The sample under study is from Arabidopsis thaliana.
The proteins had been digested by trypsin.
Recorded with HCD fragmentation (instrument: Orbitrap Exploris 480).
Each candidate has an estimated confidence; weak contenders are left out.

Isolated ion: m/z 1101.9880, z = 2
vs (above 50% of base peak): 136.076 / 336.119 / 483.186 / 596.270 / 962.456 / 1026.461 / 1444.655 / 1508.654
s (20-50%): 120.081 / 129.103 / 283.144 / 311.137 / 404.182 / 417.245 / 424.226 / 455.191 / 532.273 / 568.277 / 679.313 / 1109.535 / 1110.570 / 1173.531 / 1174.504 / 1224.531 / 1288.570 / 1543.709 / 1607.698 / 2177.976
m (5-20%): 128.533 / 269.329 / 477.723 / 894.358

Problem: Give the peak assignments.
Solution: 120.081 [imm(F)], 129.103 [y1-H2O], 136.076 [imm(Y)], 283.144 [int. YF-CO], 311.137 [int. YF], 336.119 [b3], 417.245 [y4], 424.226 [int. YFL], 455.191 [a4], 483.186 [b4], 532.273 [y5], 568.277 [a5], 596.270 [b5], 679.313 [y6], 962.456 [y9-CH4SO], 1026.461 [y9], 1173.531 [y10], 1288.570 [y11], 1508.654 [y13], 1543.709 [y14-CH4SO], 1607.698 [y14]

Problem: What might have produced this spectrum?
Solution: GDYFLVGYDFPSYM[Oxidation]DAQAK [0.99]

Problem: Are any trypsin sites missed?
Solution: Zero.

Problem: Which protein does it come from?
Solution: Alpha-glucan phosphorylase 2, cytosolic (PHS2, Q9SD76), residues 776 to 794 (shared; other genes: 2).

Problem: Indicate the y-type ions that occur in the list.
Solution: y4, y5, y6, y9, y10, y11, y13 and y14.

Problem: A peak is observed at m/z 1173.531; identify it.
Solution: That peak, m/z 1173.531, is y10: the last 10 residues (FPSYMDAQAK), charge 1+.